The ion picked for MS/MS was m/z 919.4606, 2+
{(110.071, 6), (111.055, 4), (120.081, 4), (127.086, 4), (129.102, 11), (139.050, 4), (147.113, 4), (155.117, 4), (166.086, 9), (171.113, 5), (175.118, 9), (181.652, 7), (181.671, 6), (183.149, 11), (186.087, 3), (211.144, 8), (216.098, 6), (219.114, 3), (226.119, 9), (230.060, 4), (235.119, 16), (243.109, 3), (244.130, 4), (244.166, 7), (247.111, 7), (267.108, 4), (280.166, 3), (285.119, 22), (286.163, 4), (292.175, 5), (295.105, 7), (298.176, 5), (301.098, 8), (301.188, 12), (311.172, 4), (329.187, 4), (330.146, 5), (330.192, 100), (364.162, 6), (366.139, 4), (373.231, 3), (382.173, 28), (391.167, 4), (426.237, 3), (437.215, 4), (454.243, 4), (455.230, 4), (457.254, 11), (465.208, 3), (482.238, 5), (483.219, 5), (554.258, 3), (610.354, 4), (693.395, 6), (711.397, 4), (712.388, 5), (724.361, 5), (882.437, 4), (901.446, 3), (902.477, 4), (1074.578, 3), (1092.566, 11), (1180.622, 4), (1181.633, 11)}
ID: AGQGSVM(ox)VPISAGLATPHE
Estimated probability: 0.90
Close rivals: none close
Modified residues: oxidation on M7
Molecular formula: C78H128N22O27S
Protein: Putative lipoprotein LpqE (lpqE, P9WK63)
Order not fixed by the main ion series: A1-V8, P9-I10, S11-A12, G13-L14, H18-E19
Peak assignments: 382.173 = y3; 285.119 = y2; 1092.566 = y11; 226.119 = GSV-H2O internal; 364.162 = y3-H2O; 110.071 = Imm-H; 216.098 = SAG internal; 298.176 = PIS internal; 483.219 = y4; 724.361 = y7; 482.238 = b6-H2O; 244.130 = GSV internal; 882.437 = y9; 391.167 = GSVM(ox) internal; 111.055 = b2-H2O; 267.108 = y2-H2O; 554.258 = y5; 280.166 = PIS-H2O internal; 426.237 = PISAG internal; 243.109 = GQG internal; 465.208 = y4-H2O

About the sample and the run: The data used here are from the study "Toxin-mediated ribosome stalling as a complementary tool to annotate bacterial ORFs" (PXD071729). Species sampled: Mycobacterium tuberculosis H37Rv. Digestion protease: trypsin. Acquired on Orbitrap Eclipse.